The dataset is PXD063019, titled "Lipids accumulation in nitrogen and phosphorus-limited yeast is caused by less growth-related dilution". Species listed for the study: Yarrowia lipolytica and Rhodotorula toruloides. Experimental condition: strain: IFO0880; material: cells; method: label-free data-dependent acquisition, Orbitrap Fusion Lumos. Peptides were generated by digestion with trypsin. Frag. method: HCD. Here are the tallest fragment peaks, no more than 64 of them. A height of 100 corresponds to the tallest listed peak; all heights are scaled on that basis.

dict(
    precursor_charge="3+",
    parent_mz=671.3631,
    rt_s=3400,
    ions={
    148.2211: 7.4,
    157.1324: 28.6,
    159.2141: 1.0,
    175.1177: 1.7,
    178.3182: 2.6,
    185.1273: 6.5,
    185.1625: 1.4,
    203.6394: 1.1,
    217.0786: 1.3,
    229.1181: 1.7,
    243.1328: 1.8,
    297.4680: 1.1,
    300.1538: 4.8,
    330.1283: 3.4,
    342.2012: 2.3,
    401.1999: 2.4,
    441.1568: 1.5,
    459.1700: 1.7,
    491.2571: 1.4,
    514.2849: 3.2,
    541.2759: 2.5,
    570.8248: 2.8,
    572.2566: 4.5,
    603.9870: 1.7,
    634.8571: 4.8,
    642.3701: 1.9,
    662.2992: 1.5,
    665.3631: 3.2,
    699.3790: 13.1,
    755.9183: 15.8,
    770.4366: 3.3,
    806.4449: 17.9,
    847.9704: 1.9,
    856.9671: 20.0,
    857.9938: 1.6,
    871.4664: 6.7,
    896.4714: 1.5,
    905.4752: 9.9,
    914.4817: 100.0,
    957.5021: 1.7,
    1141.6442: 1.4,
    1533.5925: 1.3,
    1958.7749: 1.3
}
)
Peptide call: AIDTTLEQLRPAEAQTVR (99%)
Modified residues: none
Theoretical neutral mass: 2011.0698 Da
Precursor error: -1.2 ppm
Marked peaks: a2 (157.1324), y1 (175.1177), b2 (185.1273), ID internal (229.1181), LE internal (243.1328), b3 (300.1538), b4 (401.1999), y9²⁺ (514.2849), y10²⁺ (570.8248), y11²⁺ (634.8571), parent-H2O³⁺ (665.3631), y12²⁺ (699.3790), y13²⁺ (755.9183), y14²⁺ (806.4449), y15-H2O²⁺ (847.9704), y15²⁺ (856.9671), y8 (871.4664), y16-H2O²⁺ (905.4752), y16²⁺ (914.4817)